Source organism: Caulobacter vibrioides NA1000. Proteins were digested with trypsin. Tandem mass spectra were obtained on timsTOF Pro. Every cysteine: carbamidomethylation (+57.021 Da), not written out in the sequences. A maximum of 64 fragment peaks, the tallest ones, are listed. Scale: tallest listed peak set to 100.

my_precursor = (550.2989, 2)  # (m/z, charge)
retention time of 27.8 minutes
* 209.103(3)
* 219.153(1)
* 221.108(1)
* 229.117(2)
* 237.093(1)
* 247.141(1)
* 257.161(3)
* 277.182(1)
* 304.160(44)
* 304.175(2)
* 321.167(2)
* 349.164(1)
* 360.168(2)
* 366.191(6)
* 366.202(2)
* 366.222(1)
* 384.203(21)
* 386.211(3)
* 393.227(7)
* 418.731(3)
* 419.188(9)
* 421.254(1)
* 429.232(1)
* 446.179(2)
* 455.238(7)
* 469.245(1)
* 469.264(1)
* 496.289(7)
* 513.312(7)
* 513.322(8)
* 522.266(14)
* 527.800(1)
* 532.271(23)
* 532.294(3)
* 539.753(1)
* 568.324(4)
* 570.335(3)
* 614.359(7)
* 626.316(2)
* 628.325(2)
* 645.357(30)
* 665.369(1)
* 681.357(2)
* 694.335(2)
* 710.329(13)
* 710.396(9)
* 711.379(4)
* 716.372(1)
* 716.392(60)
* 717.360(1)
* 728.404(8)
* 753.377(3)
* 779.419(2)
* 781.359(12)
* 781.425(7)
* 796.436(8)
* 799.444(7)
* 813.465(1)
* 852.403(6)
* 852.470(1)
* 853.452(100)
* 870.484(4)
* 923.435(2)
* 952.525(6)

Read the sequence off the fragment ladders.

At charge 2+, a precursor m/z of 550.2989 gives a neutral mass of 1098.583 Da.

y ladder, starting at 19.018 for water plus a proton, read from the C-terminus:
y2 304.160: +285.142 = perhaps E + R, or V + W (order unknown)
y3 419.188: +115.028 = D
y4 532.271: +113.083 = L/I
y5 645.357: +113.086 = L/I
y6 716.392: +71.035 = A
y7 853.452: +137.060 = H
y8 952.525: +99.073 = V
From the final y ion to the whole peptide (MH+): 147.07 = F

Stepping through the b ions from the N-terminus, beginning from a proton (1.007):
b2 247.141: +246.134 = perhaps F + V (order unknown)
b3 384.203: +137.062 = H
b4 455.238: +71.035 = A
b5 568.324: +113.086 = L/I
b7 796.436: +228.112 = perhaps D + L/I, or E + V, or M + P (order unknown)
Beyond the last b ion, up to the whole peptide (MH+, less water): 285.14 = perhaps E + R, or V + W (order unknown)

These steps get as far as FVHALLD[285.142 Da], leaving the gaps open. I and L are not distinguished.

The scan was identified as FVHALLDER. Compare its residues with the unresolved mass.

ER accounts for the 285.142 gap (calc. 285.144).
The whole peptide comes to 1098.582 Da, against 1098.583 measured.

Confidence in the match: confident, 99%
Explained peaks: 304.160 (y2), 419.188 (y3), 532.271 (y4), 645.357 (y5), 716.392 (y6), 853.452 (y7), 952.525 (y8), 247.141 (b2), 384.203 (b3), 455.238 (b4), 568.324 (b5), 796.436 (b7), 628.325 (y5-NH3), 366.191 (b3-H2O), 209.103 (internal HA), 229.117 (internal LD), 421.254 (internal VHAL)